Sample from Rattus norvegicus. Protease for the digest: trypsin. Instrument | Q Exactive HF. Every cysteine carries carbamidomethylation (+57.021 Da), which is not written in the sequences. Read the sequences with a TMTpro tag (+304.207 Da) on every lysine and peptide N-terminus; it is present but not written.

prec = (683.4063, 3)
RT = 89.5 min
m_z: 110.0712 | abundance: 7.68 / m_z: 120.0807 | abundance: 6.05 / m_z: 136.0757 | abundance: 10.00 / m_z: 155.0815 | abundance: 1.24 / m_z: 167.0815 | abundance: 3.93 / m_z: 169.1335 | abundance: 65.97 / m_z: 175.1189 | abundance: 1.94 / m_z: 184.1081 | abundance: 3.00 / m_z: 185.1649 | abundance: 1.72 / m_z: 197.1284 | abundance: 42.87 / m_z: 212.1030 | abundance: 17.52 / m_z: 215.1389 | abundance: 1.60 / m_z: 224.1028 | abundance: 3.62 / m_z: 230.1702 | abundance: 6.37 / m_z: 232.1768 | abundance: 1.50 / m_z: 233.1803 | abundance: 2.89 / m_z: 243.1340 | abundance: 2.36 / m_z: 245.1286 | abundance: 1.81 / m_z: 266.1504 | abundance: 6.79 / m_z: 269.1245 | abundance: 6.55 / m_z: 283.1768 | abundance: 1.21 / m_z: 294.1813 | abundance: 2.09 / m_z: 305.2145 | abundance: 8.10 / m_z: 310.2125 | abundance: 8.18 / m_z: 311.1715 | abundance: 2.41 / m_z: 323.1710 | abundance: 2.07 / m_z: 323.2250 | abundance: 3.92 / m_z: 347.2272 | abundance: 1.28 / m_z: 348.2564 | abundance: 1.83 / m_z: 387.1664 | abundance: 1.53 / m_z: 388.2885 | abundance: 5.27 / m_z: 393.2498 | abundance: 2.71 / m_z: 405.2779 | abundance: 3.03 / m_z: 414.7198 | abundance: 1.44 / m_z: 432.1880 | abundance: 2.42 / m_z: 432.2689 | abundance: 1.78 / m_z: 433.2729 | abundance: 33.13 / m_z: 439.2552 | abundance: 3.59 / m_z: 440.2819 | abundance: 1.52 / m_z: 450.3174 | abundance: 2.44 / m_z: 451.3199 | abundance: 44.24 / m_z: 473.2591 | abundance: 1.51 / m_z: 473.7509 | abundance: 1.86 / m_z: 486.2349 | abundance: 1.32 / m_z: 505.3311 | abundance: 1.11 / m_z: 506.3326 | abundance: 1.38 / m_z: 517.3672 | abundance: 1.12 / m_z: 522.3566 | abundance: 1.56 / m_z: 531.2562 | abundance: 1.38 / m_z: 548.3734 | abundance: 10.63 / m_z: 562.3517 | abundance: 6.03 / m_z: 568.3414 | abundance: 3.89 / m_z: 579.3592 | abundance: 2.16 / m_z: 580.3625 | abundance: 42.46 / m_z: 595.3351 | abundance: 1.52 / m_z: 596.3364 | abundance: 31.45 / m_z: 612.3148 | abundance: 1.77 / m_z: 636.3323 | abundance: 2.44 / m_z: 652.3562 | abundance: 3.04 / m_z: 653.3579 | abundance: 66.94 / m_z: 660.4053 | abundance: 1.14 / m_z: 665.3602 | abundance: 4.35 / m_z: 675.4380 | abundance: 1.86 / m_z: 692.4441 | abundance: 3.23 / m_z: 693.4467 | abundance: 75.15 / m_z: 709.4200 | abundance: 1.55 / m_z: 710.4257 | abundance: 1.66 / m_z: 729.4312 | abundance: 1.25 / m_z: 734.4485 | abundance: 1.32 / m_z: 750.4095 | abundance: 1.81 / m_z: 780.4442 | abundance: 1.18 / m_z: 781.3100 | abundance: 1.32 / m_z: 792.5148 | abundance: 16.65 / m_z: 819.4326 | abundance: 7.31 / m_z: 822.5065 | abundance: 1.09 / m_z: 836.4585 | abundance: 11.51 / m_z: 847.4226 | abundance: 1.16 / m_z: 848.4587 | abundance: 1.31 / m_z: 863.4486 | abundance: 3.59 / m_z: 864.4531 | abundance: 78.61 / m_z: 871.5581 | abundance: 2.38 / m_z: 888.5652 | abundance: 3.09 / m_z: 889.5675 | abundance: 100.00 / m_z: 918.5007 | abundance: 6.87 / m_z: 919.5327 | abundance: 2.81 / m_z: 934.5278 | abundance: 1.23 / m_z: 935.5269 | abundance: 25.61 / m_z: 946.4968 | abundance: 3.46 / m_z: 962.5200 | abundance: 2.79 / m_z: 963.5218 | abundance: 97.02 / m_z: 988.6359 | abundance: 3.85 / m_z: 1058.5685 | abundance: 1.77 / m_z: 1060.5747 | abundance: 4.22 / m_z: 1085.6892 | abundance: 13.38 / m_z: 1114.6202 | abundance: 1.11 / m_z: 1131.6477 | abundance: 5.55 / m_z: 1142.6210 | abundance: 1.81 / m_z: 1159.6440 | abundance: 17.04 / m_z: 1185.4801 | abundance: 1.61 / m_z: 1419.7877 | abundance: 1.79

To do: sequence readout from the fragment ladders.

The 3+ precursor at m/z 683.4063 corresponds to a neutral mass of 2047.197 Da.

y series, C-terminal end first, starting from the mass of water plus a proton (19.018):
y1 451.3199: +432.3021 = K(+304.21)
y2 580.3625: +129.0426 = E
y3 693.4467: +113.0842 = L/I
y4 792.5148: +99.0681 = V
y5 889.5675: +97.0527 = P
y6 988.6359: +99.0684 = V
y7 1085.6892: +97.0533 = P
Going from the last y ion to the whole peptide (MH+): 962.52 = a gap that this step does not resolve

Reading from the N-terminal end, the b series starts at a proton (1.007):
b1 433.2729: +432.2656 = Q with the terminal +304.21
b2 596.3364: +163.0635 = Y
b3 653.3579: +57.0215 = G
b4 750.4095: +97.0516 = P
b5 864.4531: +114.0436 = N
b6 963.5218: +99.0687 = V
b7 1060.5747: +97.0529 = P
b8 1159.6440: +99.0693 = V

The matched peptide reads QYGPNVPVPVLEK and has a calculated mass of 2047.196 Da. Note that the steps do not separate L from I.

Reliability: secure
Matched peaks:
136.08 imm(Y)
155.08 int GP
169.13 int VP-28
184.11 int PN-28
197.13 int VP
212.10 int PN
215.14 int LE-28
243.13 int LE
269.12 int GPN
294.18 int PVP
305.21 tag ion
310.21 int PVL
311.17 int PNV
347.23 y3^2+
393.25 int VPVP
405.28 a1
432.19 int YGPN
433.27 b1
439.26 int PVLE
451.32 y1
506.33 int PVPVL
562.35 y2-18
568.34 a2
580.36 y2
596.34 b2
636.33 b3-17
653.36 b3
675.44 y3-18
693.45 y3
750.41 b4
792.51 y4
836.46 a5
847.42 b5-17
864.45 b5
871.56 y5-18
889.57 y5
935.53 a6
946.50 b6-17
963.52 b6
988.64 y6
1060.57 b7
1085.69 y7
1131.65 a8
1142.62 b8-17
1159.64 b8